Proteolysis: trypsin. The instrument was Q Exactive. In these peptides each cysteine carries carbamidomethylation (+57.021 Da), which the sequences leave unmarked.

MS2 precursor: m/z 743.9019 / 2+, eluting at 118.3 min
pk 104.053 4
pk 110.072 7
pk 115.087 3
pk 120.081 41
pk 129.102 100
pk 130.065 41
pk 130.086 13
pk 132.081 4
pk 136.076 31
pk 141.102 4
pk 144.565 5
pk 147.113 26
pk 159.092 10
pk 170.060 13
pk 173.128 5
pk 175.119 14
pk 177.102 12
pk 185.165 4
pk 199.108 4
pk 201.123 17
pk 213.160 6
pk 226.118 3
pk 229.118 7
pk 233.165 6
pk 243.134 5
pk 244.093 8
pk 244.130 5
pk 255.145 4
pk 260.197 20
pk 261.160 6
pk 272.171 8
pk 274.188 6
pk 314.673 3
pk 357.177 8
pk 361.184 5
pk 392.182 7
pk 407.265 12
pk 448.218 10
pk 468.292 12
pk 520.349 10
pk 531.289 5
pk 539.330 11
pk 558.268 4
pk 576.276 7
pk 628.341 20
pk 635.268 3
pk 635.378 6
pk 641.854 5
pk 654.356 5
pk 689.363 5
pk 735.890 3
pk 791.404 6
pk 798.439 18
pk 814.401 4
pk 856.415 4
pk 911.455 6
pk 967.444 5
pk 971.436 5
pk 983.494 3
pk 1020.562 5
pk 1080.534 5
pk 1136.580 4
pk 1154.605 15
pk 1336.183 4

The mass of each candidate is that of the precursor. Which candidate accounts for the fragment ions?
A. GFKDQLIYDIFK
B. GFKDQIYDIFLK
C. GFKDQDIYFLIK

Chosen: B (GFKDQIYDIFLK).

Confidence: 99%
Peak identities: 120.081 is imm(F), 129.102 is y_1-H2O, 130.086 is y_1-NH3, 136.076 is imm(Y), 147.113 is y_1, 177.102 is a_2, 260.197 is y_2, 357.177 is int. DQI, 392.182 is int. IYD, 407.265 is y_3, 448.218 is b_4, 520.349 is y_4, 558.268 is b_5-H2O, 576.276 is b_5, 635.378 is y_5, 641.854 is y_10++, 689.363 is b_6, 798.439 is y_6, 967.444 is b_8, 1080.534 is b_9, 1154.605 is y_9